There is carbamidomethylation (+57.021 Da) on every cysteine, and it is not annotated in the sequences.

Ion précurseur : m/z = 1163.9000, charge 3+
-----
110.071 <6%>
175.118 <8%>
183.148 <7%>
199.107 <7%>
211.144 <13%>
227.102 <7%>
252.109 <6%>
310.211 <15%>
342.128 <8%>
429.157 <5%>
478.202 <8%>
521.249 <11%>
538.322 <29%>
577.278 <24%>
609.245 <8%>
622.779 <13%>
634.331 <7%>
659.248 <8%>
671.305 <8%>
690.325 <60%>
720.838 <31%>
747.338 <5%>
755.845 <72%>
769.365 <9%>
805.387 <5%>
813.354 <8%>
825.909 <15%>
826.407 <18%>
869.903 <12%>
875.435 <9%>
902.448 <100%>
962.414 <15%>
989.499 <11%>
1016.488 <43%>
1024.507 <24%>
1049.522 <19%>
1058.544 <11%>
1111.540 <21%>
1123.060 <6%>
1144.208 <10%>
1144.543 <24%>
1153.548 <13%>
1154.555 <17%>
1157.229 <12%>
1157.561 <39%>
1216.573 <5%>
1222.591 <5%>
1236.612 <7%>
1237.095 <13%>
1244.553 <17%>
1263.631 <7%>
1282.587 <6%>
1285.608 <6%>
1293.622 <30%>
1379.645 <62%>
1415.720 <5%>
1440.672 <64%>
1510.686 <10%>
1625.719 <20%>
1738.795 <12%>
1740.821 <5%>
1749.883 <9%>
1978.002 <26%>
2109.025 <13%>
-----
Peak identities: H immonium = 110.071, y1 = 175.118, int. PL-CO = 183.148, int. PE-CO = 199.107, int. PL = 211.144, int. PE = 227.102, int. HN = 252.109, int. VPL = 310.211, int. PEHN = 478.202, y5 = 521.249, int. PLVID = 538.322, y11^2 = 577.278, y6 = 634.331, y13^2 = 690.325, y14-NH3^2 = 747.338, y14^2 = 755.845, y15^2 = 813.354, y16^2 = 869.903, y9 = 902.448, y10 = 1016.488, y19^2 = 1024.507, y29^3 = 1049.522, y31^3 = 1111.540, y11 = 1153.548, y11 iso1 = 1154.555, y24^2 = 1263.631, y12 = 1282.587, b23-H2O^2 = 1285.608, y13 = 1379.645, y14 = 1510.686, y15 = 1625.719, y16 = 1738.795
Ranking:
  [+42.0106]-DADSTEFRPNAPVPLVIDMPEHNPGNLGGTMR (probable)
Molecular formula: C149H233N43O50S2
Intensity explained: 59%
Bonds covered: 15 of 31
Protein: CTP synthase 2 (CTPS2, Q9NRF8)
Species: Homo sapiens
Observed mass: 3488.678 Da

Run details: The sample under study is from Homo sapiens. Peptides were generated by digestion with trypsin. Note that fragmentation was by HCD.